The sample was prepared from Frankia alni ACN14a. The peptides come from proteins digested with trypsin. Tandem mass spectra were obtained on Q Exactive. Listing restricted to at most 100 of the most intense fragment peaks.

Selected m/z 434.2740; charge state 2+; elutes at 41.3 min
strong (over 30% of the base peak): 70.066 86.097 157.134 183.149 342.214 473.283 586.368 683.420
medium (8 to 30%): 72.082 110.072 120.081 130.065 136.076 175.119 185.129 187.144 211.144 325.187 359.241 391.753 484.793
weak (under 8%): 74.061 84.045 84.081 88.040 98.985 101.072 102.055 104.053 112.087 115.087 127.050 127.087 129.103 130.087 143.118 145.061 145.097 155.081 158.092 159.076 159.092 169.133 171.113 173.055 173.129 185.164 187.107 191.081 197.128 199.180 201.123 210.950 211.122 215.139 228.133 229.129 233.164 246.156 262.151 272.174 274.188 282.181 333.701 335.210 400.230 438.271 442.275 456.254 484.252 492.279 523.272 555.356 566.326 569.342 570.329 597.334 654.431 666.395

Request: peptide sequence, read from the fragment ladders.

Taking the precursor at m/z 434.2740 with its charge of 2+, we get a neutral mass of 866.533 Da.

y ions: C-terminus first, starting mass water plus a proton (19.018):
y1 175.119: +156.101 = R
y2 246.156: +71.037 = A
y3 359.241: +113.085 = L/I
y4 473.283: +114.042 = N
y5 586.368: +113.085 = L/I
y6 683.420: +97.052 = P
Between the last y ion and the whole peptide (MH+): 184.12 = possibly A + L/I

Start at 1.007 (a proton) and follow the b series from the N-terminus:
b2 185.129: +184.122 = possibly A + L/I
b3 282.181: +97.052 = P

That gives [184.122]PLNLAR; these steps do not settle the rest. Leu and Ile weigh the same, so both are written L.

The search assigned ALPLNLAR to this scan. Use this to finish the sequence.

The gap of 184.122 is AL, calculated 184.121.
The peptide's calculated mass is 866.534 Da.

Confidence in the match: confident
Fragment ions:
imm. P 70.066
imm. L/I 86.097
imm. R-NH3 112.087
a2 157.134
y1-NH3 158.092
y1 175.119
int(LP-CO) 183.149
b2 185.129
int(LP) 211.144
int(LN) 228.133
y2-NH3 229.129
y2 246.156
b3 282.181
int(PLN) 325.187
y6-NH3++ 333.701
y6++ 342.214
y3 359.241
int(LPLN) 438.271
y4-NH3 456.254
y4 473.283
b5-NH3 492.279
y5-NH3 569.342
y5 586.368
y6-NH3 666.395
y6 683.420